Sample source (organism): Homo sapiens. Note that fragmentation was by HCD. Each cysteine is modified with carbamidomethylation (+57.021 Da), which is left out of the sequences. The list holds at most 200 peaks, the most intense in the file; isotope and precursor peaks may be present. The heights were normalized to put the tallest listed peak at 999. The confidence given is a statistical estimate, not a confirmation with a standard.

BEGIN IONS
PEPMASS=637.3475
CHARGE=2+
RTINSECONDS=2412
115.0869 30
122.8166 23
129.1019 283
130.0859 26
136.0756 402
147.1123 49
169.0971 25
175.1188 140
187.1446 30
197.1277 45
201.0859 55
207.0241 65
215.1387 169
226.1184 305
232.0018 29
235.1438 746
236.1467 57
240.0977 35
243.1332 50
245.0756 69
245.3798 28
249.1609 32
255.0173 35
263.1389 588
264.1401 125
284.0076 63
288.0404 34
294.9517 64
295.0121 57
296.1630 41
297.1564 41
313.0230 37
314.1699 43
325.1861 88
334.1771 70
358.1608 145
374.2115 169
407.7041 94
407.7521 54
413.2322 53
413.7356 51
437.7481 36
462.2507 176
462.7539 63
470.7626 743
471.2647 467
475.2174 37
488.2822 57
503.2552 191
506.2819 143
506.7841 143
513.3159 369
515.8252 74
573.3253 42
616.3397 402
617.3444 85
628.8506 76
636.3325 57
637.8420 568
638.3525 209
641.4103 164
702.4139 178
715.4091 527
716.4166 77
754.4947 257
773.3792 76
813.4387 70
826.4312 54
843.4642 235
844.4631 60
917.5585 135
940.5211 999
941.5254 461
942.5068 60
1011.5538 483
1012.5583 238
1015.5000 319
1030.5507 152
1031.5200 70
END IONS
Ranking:
1. YVAPQVLEAQR 99%
Precursor error: -1.7 ppm
Taxon: Homo sapiens
Order taken from the database: Y1-V2, A9-Q10
What each peak is:
- y(1)+, 175.1188
- y(3)+, 374.2115
- y(4)+, 503.2552
- y(5)+, 616.3397
- y(6)+, 715.4091
- y(7)+, 843.4642
- y(8)+, 940.5211
- y(8)++, 470.7626
- y(9)+, 1011.5538
- y(9)++, 506.2819
- b(2)+, 263.1389
- b(3)+, 334.1771
- y(7)-NH3+, 826.4312
- y(7)-H2O++, 413.2322
- y(8)-NH3++, 462.2507
- a(2)+, 235.1438
- int. AP, 169.0971
- int. EA, 201.0859
- int. LE-CO, 215.1387
- int. PQ, 226.1184
- int. LE, 243.1332
- int. APQ, 297.1564
- int. LEA, 314.1699
- int. PQV, 325.1861
- int. PQVLEA, 638.3525
- immonium Y, 136.0756
- a(2)+ isotope, 236.1467
- b(2)+ isotope, 264.1401
- y(7)-H2O++ isotope, 413.7356
- y(8)-NH3++ isotope, 462.7539
- y(8)++ isotope, 471.2647
- y(9)++ isotope, 506.7841
- y(5)+ isotope, 617.3444
- y(6)+ isotope, 716.4166
- y(7)+ isotope, 844.4631
- y(8)+ isotope, 941.5254
- y(9)+ isotope, 1012.5583